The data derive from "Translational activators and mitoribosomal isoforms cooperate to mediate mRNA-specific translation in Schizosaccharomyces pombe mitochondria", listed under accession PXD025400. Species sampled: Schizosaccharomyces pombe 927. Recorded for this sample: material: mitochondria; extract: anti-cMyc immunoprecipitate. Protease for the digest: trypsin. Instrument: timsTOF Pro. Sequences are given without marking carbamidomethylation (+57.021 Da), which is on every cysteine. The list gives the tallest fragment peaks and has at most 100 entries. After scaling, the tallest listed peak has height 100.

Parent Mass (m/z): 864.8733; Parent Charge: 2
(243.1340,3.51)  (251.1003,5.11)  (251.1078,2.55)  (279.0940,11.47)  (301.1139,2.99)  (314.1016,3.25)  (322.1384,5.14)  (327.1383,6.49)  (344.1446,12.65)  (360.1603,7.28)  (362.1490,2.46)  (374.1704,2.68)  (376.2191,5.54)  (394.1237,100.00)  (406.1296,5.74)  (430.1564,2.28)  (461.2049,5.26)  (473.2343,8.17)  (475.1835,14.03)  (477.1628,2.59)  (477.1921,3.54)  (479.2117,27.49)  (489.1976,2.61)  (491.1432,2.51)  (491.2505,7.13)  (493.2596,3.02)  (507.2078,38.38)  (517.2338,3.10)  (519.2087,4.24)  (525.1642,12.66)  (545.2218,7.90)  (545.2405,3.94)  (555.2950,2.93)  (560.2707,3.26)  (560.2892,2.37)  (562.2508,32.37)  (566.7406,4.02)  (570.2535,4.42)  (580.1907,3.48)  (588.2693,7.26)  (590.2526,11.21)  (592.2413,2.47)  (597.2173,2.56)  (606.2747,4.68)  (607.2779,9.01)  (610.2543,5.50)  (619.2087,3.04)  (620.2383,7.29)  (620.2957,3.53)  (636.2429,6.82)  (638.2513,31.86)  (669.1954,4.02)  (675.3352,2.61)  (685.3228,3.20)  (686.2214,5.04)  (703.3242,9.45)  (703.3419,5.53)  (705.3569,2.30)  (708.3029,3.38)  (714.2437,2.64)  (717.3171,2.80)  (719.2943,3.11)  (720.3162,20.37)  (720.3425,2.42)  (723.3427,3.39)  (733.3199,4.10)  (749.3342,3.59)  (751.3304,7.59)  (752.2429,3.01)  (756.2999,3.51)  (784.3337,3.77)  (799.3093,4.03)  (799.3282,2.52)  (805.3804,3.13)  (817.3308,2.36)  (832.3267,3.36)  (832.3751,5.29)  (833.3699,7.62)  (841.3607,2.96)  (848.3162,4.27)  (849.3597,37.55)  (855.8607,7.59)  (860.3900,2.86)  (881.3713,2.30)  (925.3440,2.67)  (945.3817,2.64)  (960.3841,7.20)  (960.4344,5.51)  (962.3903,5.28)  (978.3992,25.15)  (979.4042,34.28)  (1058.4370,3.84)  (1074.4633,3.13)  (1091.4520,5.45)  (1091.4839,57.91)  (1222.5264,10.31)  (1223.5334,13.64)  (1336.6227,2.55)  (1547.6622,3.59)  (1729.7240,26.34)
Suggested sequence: YDDLMLEENDDTQK
Est. probability: 0.99
Modified residues: none; Formula: C71H109N17O31S; Error: +7.2 ppm; Bond coverage: 10 of 13; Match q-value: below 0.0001; Protein match: Cytochrome b-c1 complex subunit 7 (qcr7, O74533); Location: 40-53; Taxon: Schizosaccharomyces pombe; Neutral mass: 1727.732 Da; Stretches of unproven order: Y1-D2, T12-K14
Identified fragments: y3 +TQK at 376.22, y4 +D at 491.25, y5 +D at 606.27, y6 +N at 720.32, y7 +E at 849.36, y8 +E at 978.40, y9 +L at 1091.48, y10 +M at 1222.53, b2 +YD at 279.09, b3 +D at 394.12, b4 +L at 507.21, b5 +M at 638.25, b6 +L at 751.33, y4-H2O at 473.23, y5-H2O at 588.27, y7-NH3 at 832.33, y8-H2O at 960.38, y9-NH3 at 1074.46, y12-NH3++ at 717.32, y13-H2O at 1547.66, b4-H2O at 489.20, b5-H2O at 620.24, b6-H2O at 733.32, a2 at 251.10, a4 at 479.21, a5 at 610.25, a6 at 723.34, precursor-H2O++ at 855.86, internal LE at 243.13, internal DDL at 344.14, internal DLM at 360.16, internal DDLM at 475.18, y10 isotope at 1223.53